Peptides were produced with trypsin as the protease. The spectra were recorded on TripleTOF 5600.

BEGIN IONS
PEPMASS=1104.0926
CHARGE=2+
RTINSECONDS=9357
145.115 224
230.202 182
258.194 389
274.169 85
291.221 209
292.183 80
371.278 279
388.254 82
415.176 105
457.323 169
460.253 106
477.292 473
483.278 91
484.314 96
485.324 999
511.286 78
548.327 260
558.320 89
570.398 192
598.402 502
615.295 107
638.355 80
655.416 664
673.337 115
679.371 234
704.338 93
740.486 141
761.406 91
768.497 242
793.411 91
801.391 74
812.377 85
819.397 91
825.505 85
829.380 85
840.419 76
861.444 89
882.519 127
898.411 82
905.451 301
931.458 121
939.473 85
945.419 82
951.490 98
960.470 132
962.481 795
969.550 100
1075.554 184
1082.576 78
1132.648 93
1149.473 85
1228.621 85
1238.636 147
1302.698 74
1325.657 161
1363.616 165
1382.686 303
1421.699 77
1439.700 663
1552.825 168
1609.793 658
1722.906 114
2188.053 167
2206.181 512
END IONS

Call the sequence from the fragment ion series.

Since the precursor at m/z 1104.0926 has charge 2+, its neutral mass is 2206.171 Da.

Series: y; read from: C-terminus; start: water plus a proton (19.018):
y2 477.292: +458.274 = possibly K(+144.10) + W (order not shown)
y3 548.327: +71.035 = A
y4 679.371: +131.044 = M
y6 905.451: +226.080 = possibly E + P (order not shown)
y7 962.481: +57.030 = G
y8 1075.554: +113.073 = L/I
y9 1238.636: +163.082 = Y
y10 1325.657: +87.021 = S
y11 1382.686: +57.029 = G
y12 1439.700: +57.014 = G
y14 1609.793: +170.093 = possibly A + V, or G + L/I (order not shown)
Last y ion to MH+: 597.38 = a stretch that the mass alone does not identify

Stepping through the b ions from the N-terminus, beginning from a proton (1.007):
b1 258.194: +257.187 = L/I with the terminal +144.10
b2 371.278: +113.084 = L/I
b3 485.324: +114.046 = N
b4 598.402: +113.078 = L/I
b5 655.416: +57.014 = G
b6 768.497: +113.081 = L/I
b ion 1132.648: +364.151 = a stretch that the mass alone does not identify

These steps get as far as (+144.10)-LLNLGLGGSYLG<gap 226.080>MA<gap 458.274>, leaving the gaps open. L = Leu or Ile.

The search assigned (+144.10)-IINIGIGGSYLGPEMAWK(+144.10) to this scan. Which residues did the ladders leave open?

226.080: PE, 226.095 by calculation
458.274: WK(+144.10), 458.276 by calculation
Calculated mass 2206.206 Da; observed 2206.171 Da.

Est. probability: 99%
Labelled peaks:
m/z 477.292: y2
m/z 548.327: y3
m/z 679.371: y4
m/z 905.451: y6
m/z 962.481: y7
m/z 1075.554: y8
m/z 1238.636: y9
m/z 1325.657: y10
m/z 1382.686: y11
m/z 1439.700: y12
m/z 1552.825: y13
m/z 1609.793: y14
m/z 1722.906: y15
m/z 258.194: b1
m/z 371.278: b2
m/z 485.324: b3
m/z 598.402: b4
m/z 655.416: b5
m/z 768.497: b6
m/z 1132.648: b10
m/z 1421.699: y12-18
m/z 230.202: a1
m/z 457.323: a3